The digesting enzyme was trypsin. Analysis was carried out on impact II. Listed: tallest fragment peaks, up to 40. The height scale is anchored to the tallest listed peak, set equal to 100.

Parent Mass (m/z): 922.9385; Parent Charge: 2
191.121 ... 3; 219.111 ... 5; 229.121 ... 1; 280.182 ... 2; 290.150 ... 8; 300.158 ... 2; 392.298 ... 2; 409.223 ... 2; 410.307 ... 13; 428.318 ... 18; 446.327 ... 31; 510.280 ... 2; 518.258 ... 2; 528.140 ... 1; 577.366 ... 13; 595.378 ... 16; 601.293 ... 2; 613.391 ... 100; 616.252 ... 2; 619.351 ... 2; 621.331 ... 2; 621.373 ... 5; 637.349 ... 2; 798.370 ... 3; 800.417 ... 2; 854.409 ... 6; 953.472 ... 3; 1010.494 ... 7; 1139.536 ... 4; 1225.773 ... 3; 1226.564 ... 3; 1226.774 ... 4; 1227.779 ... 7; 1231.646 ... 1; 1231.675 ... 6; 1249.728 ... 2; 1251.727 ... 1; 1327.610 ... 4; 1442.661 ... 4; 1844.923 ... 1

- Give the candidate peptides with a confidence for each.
  AFALDTSEGVTQDTFSR (0.99)

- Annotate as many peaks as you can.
  191.12 a2, 219.11 b2, 290.15 b3, 409.22 y3, 518.26 b5, 601.29 b6-H2O, 854.41 y7, 953.47 y8, 1010.49 y9, 1139.54 y10, 1226.56 y11, 1327.61 y12, 1442.66 y13

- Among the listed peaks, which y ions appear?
  y3, y7, y8, y9, y10, y11, y12 and y13.

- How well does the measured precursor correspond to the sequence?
  Referenced to the computed m/z of 922.9367, the error is +2.0 ppm.

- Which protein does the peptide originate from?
  Collagen alpha-3(VI) chain (Col6a3, E9PWQ3), residues 2401 to 2417.